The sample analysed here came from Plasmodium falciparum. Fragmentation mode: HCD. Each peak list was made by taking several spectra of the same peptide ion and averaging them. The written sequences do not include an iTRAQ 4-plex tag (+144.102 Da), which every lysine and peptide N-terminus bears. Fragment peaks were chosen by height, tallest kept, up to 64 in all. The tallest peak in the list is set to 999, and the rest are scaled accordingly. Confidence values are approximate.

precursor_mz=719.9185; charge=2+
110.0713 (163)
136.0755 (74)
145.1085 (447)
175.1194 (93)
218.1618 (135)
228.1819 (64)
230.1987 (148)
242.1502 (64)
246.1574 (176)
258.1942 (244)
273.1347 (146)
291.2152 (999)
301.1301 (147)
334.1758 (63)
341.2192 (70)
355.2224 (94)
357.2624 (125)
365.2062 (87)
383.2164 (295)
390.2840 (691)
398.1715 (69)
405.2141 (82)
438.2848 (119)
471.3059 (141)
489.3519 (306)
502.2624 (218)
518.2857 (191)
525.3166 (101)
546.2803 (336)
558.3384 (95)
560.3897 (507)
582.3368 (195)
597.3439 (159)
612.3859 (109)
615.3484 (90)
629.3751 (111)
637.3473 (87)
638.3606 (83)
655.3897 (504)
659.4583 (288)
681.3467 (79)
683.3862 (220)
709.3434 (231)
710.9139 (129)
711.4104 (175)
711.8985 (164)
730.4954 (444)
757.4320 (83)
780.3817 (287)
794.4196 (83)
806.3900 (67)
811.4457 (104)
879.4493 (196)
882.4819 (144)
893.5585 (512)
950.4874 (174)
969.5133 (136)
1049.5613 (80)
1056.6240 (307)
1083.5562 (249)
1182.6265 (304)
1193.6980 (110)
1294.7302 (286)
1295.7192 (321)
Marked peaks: 291.2152 -> y1 +K, 390.2840 -> y2 +V, 489.3519 -> y3 +V, 560.3897 -> y4 +A, 659.4583 -> y5 +V, 730.4954 -> y6 +A, 893.5585 -> y7 +Y, 1056.6240 -> y8 +Y, 597.3439 -> y9 2+ +H, 246.1574 -> b1 +T, 383.2164 -> b2 +H, 546.2803 -> b3 +Y, 709.3434 -> b4 +Y, 780.3817 -> b5 +A, 879.4493 -> b6 +V, 950.4874 -> b7 +A, 1049.5613 -> b8 +V, 365.2062 -> b2-H2O, 218.1618 -> a1, 355.2224 -> a2, 518.2857 -> a3, 681.3467 -> a4, 710.9139 -> prec-H2O 2+, 711.4104 -> prec-NH3 2+, 242.1502 -> internal AVA, 273.1347 -> internal HY-CO, 301.1301 -> internal HY, 334.1758 -> internal YAV, 341.2192 -> internal AVAV, 398.1715 -> internal YYA, 405.2141 -> internal YAVA, 110.0713 -> imm(H), 136.0755 -> imm(Y), 145.1085 -> cleaved tag
Sequence: THYYAVAVVK
Match confidence: secure, 99%
PTMs: only the fixed ones; Molecular formula: C63[13C]6H107N15[15N]2O16; Matched intensity: 63%; Bond coverage: 9 of 9